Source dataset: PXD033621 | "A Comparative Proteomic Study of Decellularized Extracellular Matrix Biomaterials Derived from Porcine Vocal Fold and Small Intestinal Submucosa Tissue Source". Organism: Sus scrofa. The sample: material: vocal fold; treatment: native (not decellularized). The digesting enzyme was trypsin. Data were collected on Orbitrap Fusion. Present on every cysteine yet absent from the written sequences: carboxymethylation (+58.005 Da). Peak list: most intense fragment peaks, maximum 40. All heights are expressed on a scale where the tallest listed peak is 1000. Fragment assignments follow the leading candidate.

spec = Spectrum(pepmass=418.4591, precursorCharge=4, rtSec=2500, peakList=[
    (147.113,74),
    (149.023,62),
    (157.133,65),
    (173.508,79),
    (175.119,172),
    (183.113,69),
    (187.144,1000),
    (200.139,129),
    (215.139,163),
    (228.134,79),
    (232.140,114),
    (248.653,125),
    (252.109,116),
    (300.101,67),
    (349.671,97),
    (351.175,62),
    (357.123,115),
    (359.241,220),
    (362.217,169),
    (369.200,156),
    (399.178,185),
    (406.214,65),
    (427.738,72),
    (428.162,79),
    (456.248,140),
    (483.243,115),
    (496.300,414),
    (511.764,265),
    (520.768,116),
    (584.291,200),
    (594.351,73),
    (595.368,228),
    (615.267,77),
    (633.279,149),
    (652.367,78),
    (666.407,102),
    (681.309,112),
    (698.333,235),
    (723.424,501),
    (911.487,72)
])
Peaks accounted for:
  175.119 y(1)+
  232.140 y(2)+
  369.200 y(3)+
  483.243 y(4)+
  584.291 y(5)+
  698.333 y(6)+
  349.671 y(6)++
  406.214 y(7)++
  399.178 b(3)+
  633.279 b(5)+
  681.309 y(6)-NH3+
  615.267 b(5)-H2O+
Peptide: FNHFSLNLNTNHGR
Confidence in the match: 99%
Lower-ranked matches: none found
Elemental formula: C73H107N25O21; Share of listed intensity explained: 26%; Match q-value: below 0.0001; Neutral mass: 1669.807 Da; Stretches of unproven order: F1-H3, F4-S5, L6-N7